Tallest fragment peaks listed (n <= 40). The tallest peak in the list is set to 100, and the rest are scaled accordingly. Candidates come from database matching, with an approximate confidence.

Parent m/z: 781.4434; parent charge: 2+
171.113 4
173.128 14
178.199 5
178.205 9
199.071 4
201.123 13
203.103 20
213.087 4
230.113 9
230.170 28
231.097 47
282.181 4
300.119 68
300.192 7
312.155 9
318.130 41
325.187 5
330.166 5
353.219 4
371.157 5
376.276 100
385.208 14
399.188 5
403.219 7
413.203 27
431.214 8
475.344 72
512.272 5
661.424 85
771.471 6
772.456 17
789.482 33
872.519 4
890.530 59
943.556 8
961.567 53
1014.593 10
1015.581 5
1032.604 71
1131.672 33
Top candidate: TESIVAATQWVK(+229.16) [0.99]
Mods: a TMT 6/10/11-plex tag on K12
Chemical formula: C68[13C]4H117N16[15N]O21
Theoretical neutral mass: 1560.8714 Da
Intensity explained: 94%
Backbone bonds with an ion: 10 of 11
Precursor neutral mass: 1560.872 Da
Labelled peaks: 171.11 [int. VA] | 173.13 [int. SI-CO] | 201.12 [int. SI] | 203.10 [a2+] | 213.09 [b2-H2O+] | 230.11 [int. TQ] | 230.17 [intact tag] | 231.10 [b2+] | 282.18 [int. SIV-H2O] | 300.12 [b3-H2O+] | 300.19 [int. SIV] | 312.16 [int. ESI-H2O] | 318.13 [b3+] | 330.17 [int. ESI] | 376.28 [y1+] | 403.22 [a4+] | 413.20 [b4-H2O+] | 431.21 [b4+] | 475.34 [y2+] | 512.27 [b5-H2O+] | 661.42 [y3+] | 771.47 [y4-H2O+] | 772.46 [y4-NH3+] | 789.48 [y4+] | 872.52 [y5-H2O+] | 890.53 [y5+] | 943.56 [y6-H2O+] | 961.57 [y6+] | 1014.59 [y7-H2O+] | 1015.58 [y7-NH3+] | 1032.60 [y7+] | 1131.67 [y8+]

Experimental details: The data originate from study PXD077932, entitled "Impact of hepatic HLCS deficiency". Species of origin: Mus musculus. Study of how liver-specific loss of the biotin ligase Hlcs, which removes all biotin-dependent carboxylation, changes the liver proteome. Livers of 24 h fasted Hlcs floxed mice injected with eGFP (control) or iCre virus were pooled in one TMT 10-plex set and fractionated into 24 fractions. Conditions of this sample: run type: fraction series; material: liver; genotype: Hlcs floxed; time: 24 h fasted; tmt mix: eGFP-injected control and iCre-injected Hlcs liver knockout; fraction: 1. The digestion used trypsin. These are HCD spectra acquired on Orbitrap Fusion Lumos.